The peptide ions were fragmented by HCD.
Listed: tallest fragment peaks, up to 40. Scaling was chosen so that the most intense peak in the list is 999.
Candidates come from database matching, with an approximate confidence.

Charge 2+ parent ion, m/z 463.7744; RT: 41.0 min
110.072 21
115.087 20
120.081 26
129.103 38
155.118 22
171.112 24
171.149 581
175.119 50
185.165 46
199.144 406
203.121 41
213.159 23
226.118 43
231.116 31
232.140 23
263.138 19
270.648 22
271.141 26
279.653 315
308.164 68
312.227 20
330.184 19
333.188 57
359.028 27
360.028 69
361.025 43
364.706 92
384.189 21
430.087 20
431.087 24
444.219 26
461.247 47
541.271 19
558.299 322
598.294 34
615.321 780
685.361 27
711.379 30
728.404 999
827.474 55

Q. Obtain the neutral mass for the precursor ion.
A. Applying (m/z − 1.00728) × 2 yields 925.534 Da.

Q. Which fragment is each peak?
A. 175.119 y1, 232.140 y2, 333.188 y3, 461.247 y4, 558.299 y5, 279.653 y5^2, 615.321 y6, 308.164 y6^2, 728.404 y7, 364.706 y7^2, 827.474 y8, 199.144 b2, 312.227 b3, 444.219 y4-NH3, 541.271 y5-NH3, 270.648 y5-H2O^2, 271.141 y5-NH3^2, 598.294 y6-NH3, 711.379 y7-NH3, 171.149 a2, 171.112 int(LG), 185.165 int(VL-CO), 213.159 int(VL), 226.118 int(PQ), 384.189 int(GPQT)

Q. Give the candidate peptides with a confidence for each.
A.
1) VVLGPQTGR - confident

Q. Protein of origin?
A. G-patch domain and KOW motifs-containing protein (GPKOW, Q92917), residues 424 to 432.

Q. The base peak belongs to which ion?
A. Assignment for m/z 728.404: y7, i.e. the last 7 residues (LGPQTGR), charge 1+.